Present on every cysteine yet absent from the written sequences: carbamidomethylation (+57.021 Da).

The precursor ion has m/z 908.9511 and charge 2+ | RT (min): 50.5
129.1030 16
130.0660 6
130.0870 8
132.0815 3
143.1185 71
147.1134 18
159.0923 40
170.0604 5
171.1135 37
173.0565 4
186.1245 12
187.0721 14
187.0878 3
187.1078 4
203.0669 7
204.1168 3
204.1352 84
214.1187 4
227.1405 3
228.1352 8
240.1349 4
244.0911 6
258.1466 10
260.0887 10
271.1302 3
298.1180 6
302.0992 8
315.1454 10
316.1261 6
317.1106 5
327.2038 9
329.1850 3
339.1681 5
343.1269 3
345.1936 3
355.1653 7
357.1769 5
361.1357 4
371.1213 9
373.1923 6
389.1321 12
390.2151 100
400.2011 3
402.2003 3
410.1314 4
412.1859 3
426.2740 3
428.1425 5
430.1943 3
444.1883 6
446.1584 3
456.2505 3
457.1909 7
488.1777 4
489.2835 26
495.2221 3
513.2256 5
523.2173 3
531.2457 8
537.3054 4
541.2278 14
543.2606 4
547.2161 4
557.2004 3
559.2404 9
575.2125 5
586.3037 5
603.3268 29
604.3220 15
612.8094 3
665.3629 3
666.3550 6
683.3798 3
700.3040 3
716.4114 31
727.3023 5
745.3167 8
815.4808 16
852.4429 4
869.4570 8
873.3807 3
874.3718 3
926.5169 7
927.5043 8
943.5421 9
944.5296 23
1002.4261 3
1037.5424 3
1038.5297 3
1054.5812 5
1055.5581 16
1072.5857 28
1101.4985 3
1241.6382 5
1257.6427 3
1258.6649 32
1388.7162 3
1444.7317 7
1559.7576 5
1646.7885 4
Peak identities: 129.10 -> y1-H2O | 130.09 -> y1-NH3 | 143.12 -> a2 | 147.11 -> y1 | 159.09 -> imm W | 171.11 -> b2 | 173.06 -> internal-DG | 186.12 -> y2-H2O | 187.07 -> internal-GE | 187.11 -> y2-NH3 | 203.07 -> internal-SD | 204.14 -> y2 | 214.12 -> internal-NV | 228.14 -> internal-LN | 240.13 -> b3-H2O | 258.15 -> b3 | 260.09 -> internal-SDG | 302.10 -> internal-DGE | 315.15 -> internal-WQ | 327.20 -> internal-VLN | 355.17 -> b4-H2O | 357.18 -> internal-QQ[Deamidated]V | 373.19 -> y3-NH3 | 389.13 -> internal-SDGE | 390.22 -> y3 | 400.20 -> internal-NVW | 402.20 -> a5 | 412.19 -> b5-H2O | 426.27 -> internal-VLNV | 430.19 -> b5 | 444.19 -> internal-EWQ | 456.25 -> internal-Q[Deamidated]VLN | 488.18 -> internal-DGEW | 489.28 -> y4 | 531.25 -> a6 | 541.23 -> b6-H2O | 543.26 -> internal-WQQ[Deamidated]V | 559.24 -> b6 | 586.30 -> y5-NH3 | 603.33 -> y5 | 716.41 -> y6 | 727.30 -> b7-H2O | 745.32 -> b7 | 815.48 -> y7 | 873.38 -> b8 | 927.50 -> y8-NH3 | 944.53 -> y8 | 1002.43 -> b9 | 1055.56 -> y9-NH3 | 1072.59 -> y9 | 1101.50 -> b10 | 1241.64 -> y10-NH3 | 1258.66 -> y10 | 1444.73 -> y12 | 1559.76 -> y13 | 1646.79 -> y14
Candidate: GLSDGEWQQ[Deamidated]VLNVWGK (0.95)
PTMs: deamidation on Q9 | Precursor mass error: +4.7 ppm | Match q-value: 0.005 | Order not shown by the fragments: G1-L2

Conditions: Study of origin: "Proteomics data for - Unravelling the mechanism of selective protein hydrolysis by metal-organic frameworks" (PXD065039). Sample from Bos taurus. Sample details: material: purified myoglobin; treatment: UiO-66 hydrolysis. Proteins were subjected to digestion with trypsin. The mass spectrometer was Q Exactive HF.